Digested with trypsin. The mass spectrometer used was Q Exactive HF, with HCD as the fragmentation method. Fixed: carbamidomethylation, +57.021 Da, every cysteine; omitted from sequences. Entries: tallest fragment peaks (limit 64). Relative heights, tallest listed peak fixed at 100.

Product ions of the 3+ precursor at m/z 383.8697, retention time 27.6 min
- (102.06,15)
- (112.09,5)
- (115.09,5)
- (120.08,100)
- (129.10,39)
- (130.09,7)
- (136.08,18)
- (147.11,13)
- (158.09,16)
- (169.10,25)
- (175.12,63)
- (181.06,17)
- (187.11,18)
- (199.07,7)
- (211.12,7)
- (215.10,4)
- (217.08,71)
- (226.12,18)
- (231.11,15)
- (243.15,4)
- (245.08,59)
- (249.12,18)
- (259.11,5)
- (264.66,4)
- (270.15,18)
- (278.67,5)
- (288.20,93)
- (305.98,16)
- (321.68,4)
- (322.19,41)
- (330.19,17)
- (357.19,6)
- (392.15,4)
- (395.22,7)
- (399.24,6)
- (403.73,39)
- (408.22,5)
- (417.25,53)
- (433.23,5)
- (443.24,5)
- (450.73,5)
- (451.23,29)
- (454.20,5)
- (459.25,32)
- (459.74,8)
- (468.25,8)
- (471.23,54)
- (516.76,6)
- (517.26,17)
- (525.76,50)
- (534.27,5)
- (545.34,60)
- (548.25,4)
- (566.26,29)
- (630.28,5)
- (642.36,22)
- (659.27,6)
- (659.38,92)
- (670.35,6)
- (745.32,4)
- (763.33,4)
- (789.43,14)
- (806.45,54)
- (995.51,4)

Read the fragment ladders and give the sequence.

Since the precursor at m/z 383.8697 has charge 3+, its neutral mass is 1148.587 Da.

y series, reading in from the C-terminus, initial value water plus a proton (19.018):
y1 175.12: +156.10 = R
y2 288.20: +113.08 = L/I
y3 417.25: +129.05 = E
y4 545.34: +128.09 = K
y5 659.38: +114.04 = N
y6 806.45: +147.07 = F
Last y ion to whole peptide (MH+): 343.14 = an open gap

Putting the steps together: {343.14}FNKELR. This is not a full sequence. L stands for leucine or isoleucine, which have the same mass.

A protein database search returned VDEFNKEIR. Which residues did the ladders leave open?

The gap of 343.14 is VDE, calculated 343.138.
The peptide's calculated mass is 1148.583 Da.

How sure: 0.99
Assignments:
- 120.08: Imm-F
- 288.20: y2
- 659.38: y5
- 217.08: internal-DE-CO
- 175.12: y1
- 545.34: y4
- 245.08: internal-DE
- 806.45: y6
- 417.25: y3
- 525.76: y8²⁺
- 403.73: y6²⁺
- 459.25: y7-H2O²⁺
- 642.36: y5-NH3
- 187.11: a2
- 330.19: y5²⁺
- 517.26: y8-NH3²⁺
- 158.09: y1-NH3
- 102.06: Imm-E
- 789.43: y6-NH3
- 468.25: y7²⁺
- 459.74: y7-NH3²⁺
- 395.22: y6-NH3²⁺
- 516.76: y8-H2O²⁺
- 399.24: y3-H2O
- 112.09: Imm-R-NH3
- 321.68: y5-NH3²⁺
- 215.10: b2
- 264.66: y4-NH3²⁺
- 392.15: internal-DEF